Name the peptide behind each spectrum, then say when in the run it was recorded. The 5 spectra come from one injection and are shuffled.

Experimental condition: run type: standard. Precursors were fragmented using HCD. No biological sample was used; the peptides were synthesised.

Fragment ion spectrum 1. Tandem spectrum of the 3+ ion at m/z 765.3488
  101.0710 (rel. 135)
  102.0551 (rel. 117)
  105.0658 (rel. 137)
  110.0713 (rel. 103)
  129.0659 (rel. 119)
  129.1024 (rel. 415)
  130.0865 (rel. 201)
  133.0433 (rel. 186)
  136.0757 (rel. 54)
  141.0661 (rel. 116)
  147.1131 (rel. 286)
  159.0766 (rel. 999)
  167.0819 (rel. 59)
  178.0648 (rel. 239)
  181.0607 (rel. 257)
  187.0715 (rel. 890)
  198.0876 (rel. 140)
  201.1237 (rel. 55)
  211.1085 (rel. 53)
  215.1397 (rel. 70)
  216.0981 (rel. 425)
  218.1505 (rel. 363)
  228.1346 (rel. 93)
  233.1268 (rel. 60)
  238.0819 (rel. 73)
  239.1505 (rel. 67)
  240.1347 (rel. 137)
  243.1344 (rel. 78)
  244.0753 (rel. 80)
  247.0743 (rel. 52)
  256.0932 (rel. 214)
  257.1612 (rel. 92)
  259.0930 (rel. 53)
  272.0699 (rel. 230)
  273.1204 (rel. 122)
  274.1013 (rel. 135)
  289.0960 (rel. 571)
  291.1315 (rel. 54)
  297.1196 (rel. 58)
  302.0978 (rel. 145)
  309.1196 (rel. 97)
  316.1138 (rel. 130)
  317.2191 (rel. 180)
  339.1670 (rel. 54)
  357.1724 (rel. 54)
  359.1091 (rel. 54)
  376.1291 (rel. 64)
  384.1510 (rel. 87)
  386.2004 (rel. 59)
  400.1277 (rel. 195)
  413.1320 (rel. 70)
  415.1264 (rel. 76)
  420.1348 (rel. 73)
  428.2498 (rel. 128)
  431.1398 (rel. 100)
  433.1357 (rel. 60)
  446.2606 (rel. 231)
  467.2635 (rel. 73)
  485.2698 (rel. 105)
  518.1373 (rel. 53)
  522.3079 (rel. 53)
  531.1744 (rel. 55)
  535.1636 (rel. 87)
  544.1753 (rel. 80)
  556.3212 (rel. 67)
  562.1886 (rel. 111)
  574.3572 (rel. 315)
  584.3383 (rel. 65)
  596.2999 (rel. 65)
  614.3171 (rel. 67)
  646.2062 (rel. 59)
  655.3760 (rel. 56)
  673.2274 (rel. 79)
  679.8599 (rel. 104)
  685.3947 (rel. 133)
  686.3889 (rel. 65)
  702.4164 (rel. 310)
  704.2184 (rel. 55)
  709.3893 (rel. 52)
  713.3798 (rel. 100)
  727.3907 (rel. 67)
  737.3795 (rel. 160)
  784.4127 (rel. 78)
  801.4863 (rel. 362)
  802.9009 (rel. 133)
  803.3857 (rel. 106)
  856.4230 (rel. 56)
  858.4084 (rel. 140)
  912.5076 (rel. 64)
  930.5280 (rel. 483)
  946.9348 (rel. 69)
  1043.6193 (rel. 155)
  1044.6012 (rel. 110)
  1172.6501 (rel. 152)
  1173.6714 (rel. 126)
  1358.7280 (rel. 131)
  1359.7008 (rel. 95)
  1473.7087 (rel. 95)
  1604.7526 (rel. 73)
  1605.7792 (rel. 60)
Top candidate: DASQC(cam)QMDGEEIEVQKEVAK
Confidence: 99%
Peak assignments:
immonium Q	101.0710
immonium E	102.0551
y1-H2O	129.1024
y1-NH3	130.0865
immonium C(cam)	133.0433
y1	147.1131
a2	159.0766
b2	187.0715
int(SQ-H2O)	198.0876
y2-NH3	201.1237
int(EI-CO)	215.1397
int(SQ)	216.0981
y2	218.1505
int(VQ)	228.1346
int(EI)	243.1344
int(MD)	247.0743
b3-H2O	256.0932
int(QK)	257.1612
int(EE)	259.0930
b3	274.1013
int(QC(cam))	289.0960
int(DGE)	302.0978
int(GEE)	316.1138
y3	317.2191
int(SQC(cam))	376.1291
b4-H2O	384.1510
int(C(cam)QM)	420.1348
y4-H2O	428.2498
int(DGEE)	431.1398
y4	446.2606
int(EVQK)	485.2698
y9(2+)	522.3079
int(C(cam)QMD)	535.1636
b5-H2O	544.1753
b5	562.1886
y5	574.3572
b6-NH3	673.2274
y12(2+)	679.8599
y6-NH3	685.3947
y6	702.4164
y13(2+)	737.3795
y7	801.4863
y14(2+)	802.9009
y15-NH3(2+)	858.4084
y8-H2O	912.5076
y8	930.5280
y16(2+)	946.9348
y9	1043.6193
y10	1172.6501
y12	1358.7280
y14	1604.7526
Elution time: 31.1 minutes

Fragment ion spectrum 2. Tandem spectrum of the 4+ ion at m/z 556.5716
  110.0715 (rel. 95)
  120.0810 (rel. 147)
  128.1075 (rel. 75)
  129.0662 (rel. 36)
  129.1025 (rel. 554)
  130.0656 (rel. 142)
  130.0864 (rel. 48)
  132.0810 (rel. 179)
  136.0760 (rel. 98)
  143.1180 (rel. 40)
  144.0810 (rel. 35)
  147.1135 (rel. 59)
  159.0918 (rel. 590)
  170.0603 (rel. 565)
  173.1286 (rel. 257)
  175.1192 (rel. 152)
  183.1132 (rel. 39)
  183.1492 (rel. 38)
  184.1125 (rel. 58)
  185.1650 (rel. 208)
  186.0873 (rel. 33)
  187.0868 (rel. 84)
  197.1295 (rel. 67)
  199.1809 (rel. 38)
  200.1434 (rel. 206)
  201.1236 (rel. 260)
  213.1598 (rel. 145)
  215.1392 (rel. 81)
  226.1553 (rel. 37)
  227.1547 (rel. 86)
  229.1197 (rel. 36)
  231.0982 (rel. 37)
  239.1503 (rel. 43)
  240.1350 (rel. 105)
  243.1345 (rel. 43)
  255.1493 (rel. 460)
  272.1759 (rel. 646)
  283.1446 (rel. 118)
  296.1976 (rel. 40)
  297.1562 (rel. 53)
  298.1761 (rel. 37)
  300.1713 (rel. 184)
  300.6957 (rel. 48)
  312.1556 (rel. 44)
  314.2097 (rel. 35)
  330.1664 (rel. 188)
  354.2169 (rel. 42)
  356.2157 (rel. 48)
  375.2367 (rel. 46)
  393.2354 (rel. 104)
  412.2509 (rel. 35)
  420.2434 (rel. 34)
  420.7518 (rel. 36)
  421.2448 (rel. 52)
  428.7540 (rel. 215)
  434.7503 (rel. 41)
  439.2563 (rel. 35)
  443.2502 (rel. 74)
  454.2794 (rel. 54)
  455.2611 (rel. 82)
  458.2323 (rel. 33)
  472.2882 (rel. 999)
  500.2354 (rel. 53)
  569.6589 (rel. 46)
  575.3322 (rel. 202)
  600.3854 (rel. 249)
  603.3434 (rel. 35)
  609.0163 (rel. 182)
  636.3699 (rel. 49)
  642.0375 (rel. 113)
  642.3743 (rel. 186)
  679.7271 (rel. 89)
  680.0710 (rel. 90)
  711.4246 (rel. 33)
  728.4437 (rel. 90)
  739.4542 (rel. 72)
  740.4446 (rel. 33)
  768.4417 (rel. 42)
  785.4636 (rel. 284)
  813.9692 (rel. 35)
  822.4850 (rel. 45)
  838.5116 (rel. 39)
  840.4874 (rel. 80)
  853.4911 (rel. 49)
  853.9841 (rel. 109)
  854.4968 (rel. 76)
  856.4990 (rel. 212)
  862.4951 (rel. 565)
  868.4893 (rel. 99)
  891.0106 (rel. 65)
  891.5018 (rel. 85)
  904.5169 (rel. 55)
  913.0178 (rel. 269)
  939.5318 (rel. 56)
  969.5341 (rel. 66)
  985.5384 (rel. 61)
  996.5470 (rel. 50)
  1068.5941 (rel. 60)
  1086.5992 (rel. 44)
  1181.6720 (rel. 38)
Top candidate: WLVTPVRTLATEAGQKPSLR
Confidence: 99%
Peak assignments:
int(AG)	129.0662
immonium W	159.0918
int(VT-CO)	173.1286
y1	175.1192
int(VT-H2O)	183.1132
int(LV-CO)	185.1650
int(GQ)	186.0873
int(PV)	197.1295
int(VT)	201.1236
int(LV)	213.1598
int(TL)	215.1392
int(KP)	226.1553
int(TE)	231.0982
a2	272.1759
int(LVT-H2O)	296.1976
int(VTP)	298.1761
b2	300.1713
y5(2+)	300.6957
int(LVT)	314.2097
int(QKP)	354.2169
y6-NH3(2+)	356.2157
y3	375.2367
y7(2+)	393.2354
y8-NH3(2+)	420.2434
y8(2+)	428.7540
y4-H2O	454.2794
y4-NH3	455.2611
y4	472.2882
y16(3+)	575.3322
y5	600.3854
y17(3+)	609.0163
y18(3+)	642.0375
y18(3+) 13C	642.3743
y19(3+)	679.7271
y6	728.4437
y7-NH3	768.4417
y7	785.4636
y15(2+)	813.9692
y16-H2O(2+)	853.4911
y16-NH3(2+)	853.9841
y8	856.4990
y16(2+)	862.4951
y17(2+)	913.0178
y9	985.5384
y10	1086.5992
Elution time: 39.1 minutes

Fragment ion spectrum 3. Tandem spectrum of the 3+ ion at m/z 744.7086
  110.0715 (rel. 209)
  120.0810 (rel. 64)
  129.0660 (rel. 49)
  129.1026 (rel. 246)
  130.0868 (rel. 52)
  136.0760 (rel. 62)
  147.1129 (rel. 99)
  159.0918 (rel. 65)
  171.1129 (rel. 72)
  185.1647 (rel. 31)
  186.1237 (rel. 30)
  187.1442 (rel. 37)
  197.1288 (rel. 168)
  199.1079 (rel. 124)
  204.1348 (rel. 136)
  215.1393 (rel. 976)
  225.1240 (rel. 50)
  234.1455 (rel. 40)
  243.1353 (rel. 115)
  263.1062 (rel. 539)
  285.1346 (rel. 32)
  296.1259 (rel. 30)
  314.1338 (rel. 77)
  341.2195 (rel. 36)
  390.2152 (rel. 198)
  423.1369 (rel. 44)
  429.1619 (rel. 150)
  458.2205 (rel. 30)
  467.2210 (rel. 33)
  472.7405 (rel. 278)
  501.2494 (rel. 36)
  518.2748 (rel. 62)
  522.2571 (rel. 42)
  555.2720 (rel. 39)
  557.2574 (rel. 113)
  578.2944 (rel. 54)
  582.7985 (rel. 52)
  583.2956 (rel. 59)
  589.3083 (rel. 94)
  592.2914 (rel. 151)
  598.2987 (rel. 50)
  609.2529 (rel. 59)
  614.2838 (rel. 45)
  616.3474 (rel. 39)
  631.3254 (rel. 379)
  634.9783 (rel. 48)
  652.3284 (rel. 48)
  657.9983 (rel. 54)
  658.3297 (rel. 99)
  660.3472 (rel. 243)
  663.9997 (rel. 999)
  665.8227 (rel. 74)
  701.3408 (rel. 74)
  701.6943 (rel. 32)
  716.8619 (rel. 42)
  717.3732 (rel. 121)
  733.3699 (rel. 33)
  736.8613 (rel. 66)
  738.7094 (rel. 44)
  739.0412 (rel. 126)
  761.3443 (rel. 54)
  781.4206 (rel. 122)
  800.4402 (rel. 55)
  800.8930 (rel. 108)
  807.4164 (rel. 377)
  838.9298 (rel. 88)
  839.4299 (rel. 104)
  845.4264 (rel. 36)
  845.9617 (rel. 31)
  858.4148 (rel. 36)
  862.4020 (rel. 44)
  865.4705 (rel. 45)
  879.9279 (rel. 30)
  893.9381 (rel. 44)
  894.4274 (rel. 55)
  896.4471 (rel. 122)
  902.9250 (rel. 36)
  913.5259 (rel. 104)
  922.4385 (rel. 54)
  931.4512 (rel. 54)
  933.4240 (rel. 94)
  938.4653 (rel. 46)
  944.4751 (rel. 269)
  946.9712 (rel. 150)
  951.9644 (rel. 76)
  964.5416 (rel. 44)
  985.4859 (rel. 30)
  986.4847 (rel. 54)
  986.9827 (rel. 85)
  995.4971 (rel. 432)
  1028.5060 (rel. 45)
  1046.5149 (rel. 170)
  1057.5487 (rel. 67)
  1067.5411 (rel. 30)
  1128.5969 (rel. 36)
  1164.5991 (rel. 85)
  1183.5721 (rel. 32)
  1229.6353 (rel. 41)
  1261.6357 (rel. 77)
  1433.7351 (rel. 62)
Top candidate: EIPTDDKGFTAIHFAAQWGK
Confidence: 99%
Peak assignments:
immonium H	110.0715
immonium F	120.0810
y1-H2O	129.1026
y1-NH3	130.0868
y1	147.1129
immonium W	159.0918
int(PT-CO)	171.1129
y2-H2O	186.1237
int(PT)	199.1079
y2	204.1348
a2	215.1393
b2-H2O	225.1240
b2	243.1353
int(HF)	285.1346
int(PTD-H2O)	296.1259
int(PTD)	314.1338
y3	390.2152
int(PTDD)	429.1619
y8(2+)	472.7405
y4-NH3	501.2494
y4	518.2748
int(PTDDK)	557.2574
y5	589.3083
int(PTDDKG)	614.2838
y6	660.3472
y18(3+)	663.9997
y19(3+)	701.6943
y13(2+)	717.3732
parent-H2O(3+)	738.7094
parent-NH3(3+)	739.0412
y14(2+)	781.4206
y7	807.4164
y15(2+)	838.9298
y15(2+) 13C	839.4299
y16(2+)	896.4471
y17-NH3(2+)	938.4653
y8	944.4751
y17(2+)	946.9712
y18-H2O(2+)	986.4847
y18-NH3(2+)	986.9827
y18(2+)	995.4971
y9	1057.5487
y10	1128.5969
y11	1229.6353
y13	1433.7351
Elution time: 42.1 minutes

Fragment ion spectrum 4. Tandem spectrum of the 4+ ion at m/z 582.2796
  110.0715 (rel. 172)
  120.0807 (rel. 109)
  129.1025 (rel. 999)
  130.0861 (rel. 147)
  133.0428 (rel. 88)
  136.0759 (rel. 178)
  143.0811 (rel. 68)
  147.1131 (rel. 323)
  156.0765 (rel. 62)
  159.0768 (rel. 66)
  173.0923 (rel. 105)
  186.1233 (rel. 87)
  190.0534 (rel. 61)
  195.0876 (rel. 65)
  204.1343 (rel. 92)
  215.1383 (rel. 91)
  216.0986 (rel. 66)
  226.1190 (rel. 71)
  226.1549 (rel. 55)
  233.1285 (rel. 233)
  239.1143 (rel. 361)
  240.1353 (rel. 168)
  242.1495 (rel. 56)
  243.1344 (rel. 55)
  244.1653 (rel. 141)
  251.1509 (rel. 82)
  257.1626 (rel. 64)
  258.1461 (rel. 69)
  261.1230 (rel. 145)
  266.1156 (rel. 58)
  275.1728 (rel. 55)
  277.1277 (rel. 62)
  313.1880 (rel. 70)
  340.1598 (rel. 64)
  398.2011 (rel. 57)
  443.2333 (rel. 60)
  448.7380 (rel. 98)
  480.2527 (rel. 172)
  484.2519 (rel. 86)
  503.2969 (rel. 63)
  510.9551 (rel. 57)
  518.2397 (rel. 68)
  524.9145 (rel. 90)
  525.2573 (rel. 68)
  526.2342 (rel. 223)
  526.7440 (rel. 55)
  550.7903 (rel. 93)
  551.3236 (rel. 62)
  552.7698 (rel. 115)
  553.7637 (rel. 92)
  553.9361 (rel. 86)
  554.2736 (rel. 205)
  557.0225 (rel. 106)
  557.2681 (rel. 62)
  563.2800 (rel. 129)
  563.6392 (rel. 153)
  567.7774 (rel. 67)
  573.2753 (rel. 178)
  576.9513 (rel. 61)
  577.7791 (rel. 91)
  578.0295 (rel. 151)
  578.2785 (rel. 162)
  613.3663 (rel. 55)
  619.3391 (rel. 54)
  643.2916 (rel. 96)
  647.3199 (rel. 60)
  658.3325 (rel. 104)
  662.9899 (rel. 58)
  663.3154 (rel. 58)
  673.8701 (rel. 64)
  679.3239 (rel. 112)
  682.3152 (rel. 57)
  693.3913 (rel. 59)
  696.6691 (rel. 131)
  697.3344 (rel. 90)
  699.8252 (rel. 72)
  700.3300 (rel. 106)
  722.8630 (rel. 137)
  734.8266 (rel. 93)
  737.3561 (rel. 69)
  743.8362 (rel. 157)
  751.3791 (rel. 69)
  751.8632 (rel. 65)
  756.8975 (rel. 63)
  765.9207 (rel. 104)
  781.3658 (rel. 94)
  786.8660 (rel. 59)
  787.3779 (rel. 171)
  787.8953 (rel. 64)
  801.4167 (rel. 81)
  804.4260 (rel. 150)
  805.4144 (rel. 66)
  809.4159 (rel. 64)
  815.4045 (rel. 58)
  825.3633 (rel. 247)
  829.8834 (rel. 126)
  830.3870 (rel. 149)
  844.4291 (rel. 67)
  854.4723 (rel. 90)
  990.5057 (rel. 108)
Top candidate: THTAEKPYIC(cam)NDC(cam)GKGFTVK
Confidence: 99%
Peak assignments:
immonium H	110.0715
immonium F	120.0807
y1-H2O	129.1025
y1-NH3	130.0861
immonium C(cam)	133.0428
immonium Y	136.0759
y1	147.1131
b2	239.1143
b3	340.1598
y8(2+)	448.7380
y5	551.3236
y10-H2O(2+)	554.2736
y19(4+)	557.0225
y19(4+) 13C	557.2681
y10(2+)	563.2800
parent-H2O(4+)	577.7791
parent-NH3(4+)	578.0295
parent-NH3(4+) 13C	578.2785
y11(2+)	643.2916
y17(3+)	662.9899
y18(3+)	696.6691
y12(2+)	699.8252
y12(2+) 13C	700.3300
y13(2+)	781.3658
y14(2+)	829.8834
y14(2+) 13C	830.3870
Elution time: 23.4 minutes

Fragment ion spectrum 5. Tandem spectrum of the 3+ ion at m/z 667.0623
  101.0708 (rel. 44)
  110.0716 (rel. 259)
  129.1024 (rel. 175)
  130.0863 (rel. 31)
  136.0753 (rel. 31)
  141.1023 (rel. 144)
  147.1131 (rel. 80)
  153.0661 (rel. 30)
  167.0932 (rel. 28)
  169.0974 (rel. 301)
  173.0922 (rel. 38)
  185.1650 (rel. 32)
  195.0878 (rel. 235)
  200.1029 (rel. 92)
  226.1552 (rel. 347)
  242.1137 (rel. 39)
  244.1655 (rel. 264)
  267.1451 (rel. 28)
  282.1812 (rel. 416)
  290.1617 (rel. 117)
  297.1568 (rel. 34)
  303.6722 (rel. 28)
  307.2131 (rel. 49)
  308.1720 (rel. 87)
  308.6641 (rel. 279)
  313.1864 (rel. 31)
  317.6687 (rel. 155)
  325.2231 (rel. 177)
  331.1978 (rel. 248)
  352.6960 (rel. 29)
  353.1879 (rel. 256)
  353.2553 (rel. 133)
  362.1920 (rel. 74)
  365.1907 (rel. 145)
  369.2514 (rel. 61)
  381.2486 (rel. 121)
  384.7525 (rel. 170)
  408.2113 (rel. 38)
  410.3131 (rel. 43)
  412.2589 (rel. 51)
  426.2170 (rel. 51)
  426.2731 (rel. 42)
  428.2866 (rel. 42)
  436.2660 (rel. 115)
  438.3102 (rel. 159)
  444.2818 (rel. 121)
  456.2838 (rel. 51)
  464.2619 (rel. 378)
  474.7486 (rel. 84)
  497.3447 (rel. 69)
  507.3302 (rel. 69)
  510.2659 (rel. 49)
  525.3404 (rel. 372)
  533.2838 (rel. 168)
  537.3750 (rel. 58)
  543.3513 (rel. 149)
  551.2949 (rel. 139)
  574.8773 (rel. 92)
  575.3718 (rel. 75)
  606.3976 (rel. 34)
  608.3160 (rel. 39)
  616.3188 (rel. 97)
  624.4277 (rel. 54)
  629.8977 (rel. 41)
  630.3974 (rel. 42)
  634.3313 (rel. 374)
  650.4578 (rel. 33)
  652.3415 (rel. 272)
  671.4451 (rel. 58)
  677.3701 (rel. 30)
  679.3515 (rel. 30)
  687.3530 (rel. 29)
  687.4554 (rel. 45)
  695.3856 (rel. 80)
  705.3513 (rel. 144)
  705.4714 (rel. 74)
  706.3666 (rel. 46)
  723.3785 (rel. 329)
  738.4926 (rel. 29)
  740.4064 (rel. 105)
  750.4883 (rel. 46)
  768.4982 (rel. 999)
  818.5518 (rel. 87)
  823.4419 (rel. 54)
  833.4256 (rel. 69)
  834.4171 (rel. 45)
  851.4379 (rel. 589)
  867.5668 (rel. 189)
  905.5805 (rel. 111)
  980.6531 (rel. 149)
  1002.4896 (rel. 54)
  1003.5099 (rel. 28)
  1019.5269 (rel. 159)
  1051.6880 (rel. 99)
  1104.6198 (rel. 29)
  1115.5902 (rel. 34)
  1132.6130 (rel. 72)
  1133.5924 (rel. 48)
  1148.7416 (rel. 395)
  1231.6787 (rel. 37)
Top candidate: HGLGVSTAQPALVPKVISPK
Confidence: 99%
Peak assignments:
immonium Q	101.0708
immonium H	110.0716
y1-H2O	129.1024
y1-NH3	130.0863
int(PA-CO)	141.1023
y1	147.1131
a2	167.0932
int(PA)	169.0974
int(TA)	173.0922
b2	195.0878
int(AQ)	200.1029
y2-H2O	226.1552
y2	244.1655
b6-H2O(2+)	267.1451
int(PAL)	282.1812
b3-H2O	290.1617
int(AQP)	297.1568
b3	308.1720
y3-H2O	313.1864
b7-H2O(2+)	317.6687
int(VPK)	325.2231
y3	331.1978
b8-H2O(2+)	353.1879
b8(2+)	362.1920
b4	365.1907
int(PALV)	381.2486
y7(2+)	384.7525
y4-H2O	426.2731
int(KVIS)	428.2866
a5	436.2660
int(LVPK)	438.3102
y4	444.2818
b5	464.2619
b10(2+)	474.7486
b11(2+)	510.2659
y5-H2O	525.3404
b6-H2O	533.2838
y5	543.3513
b6	551.2949
y11(2+)	574.8773
int(PALVPK)	606.3976
y12-H2O(2+)	629.8977
y12-H2O(2+) 13C	630.3974
b7-H2O	634.3313
b7	652.3415
y6	671.4451
a8	695.3856
b8	723.3785
y7-H2O	750.4883
y7	768.4982
a9	823.4419
b9-H2O	833.4256
b9-NH3	834.4171
b9	851.4379
y8	867.5668
y9	980.6531
b11	1019.5269
y10	1051.6880
a12	1104.6198
b12-NH3	1115.5902
b12	1132.6130
y11	1148.7416
b13	1231.6787
Elution time: 35.8 minutes